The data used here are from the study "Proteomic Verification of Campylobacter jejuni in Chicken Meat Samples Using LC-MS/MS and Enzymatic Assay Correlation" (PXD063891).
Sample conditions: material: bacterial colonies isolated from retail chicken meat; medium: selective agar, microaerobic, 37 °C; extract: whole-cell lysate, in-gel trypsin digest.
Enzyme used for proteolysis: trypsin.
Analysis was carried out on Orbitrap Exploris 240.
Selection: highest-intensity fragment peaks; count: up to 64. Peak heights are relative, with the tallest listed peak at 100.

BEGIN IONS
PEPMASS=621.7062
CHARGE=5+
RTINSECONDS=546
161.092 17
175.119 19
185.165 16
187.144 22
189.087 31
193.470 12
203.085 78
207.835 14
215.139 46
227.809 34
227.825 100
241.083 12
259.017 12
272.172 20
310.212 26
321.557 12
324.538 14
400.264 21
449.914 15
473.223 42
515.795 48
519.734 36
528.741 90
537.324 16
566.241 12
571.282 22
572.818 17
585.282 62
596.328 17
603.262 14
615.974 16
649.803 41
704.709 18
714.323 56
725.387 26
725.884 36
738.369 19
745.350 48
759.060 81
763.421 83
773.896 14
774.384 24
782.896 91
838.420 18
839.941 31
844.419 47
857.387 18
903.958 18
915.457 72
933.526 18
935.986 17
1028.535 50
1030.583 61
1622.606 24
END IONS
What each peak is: a2 161.092 | y1 175.119 | b2 189.087 | y2 272.172 | y3 400.264 | y9(2+) 515.795 | b11-18(2+) 519.734 | b11(2+) 528.741 | y4 537.324 | y10(2+) 572.818 | b12(2+) 585.282 | b13(2+) 649.803 | b14(2+) 714.323 | y13(2+) 725.387 | y13(2+) 13C 725.884 | y6 763.421 | y14-18(2+) 773.896 | y21(3+) 774.384 | y14(2+) 782.896 | y16(2+) 903.958 | y8 933.526 | y9 1030.583
Peptide candidates:
* TSKEHSGGGSQLEELN[Deamidated]GFTNPGLPEHKPR [90%]
Chemical formula: C132H206N40O47 | Theoretical neutral mass: 3103.4959 Da | Precursor mass error: -0.4 ppm | Share of listed intensity explained: 46% | Observed mass: 3103.495 Da | Residues the ladder does not order: T1-S2, K3-G8, G9-Q11, G17-T19, G22-L23, P24-E25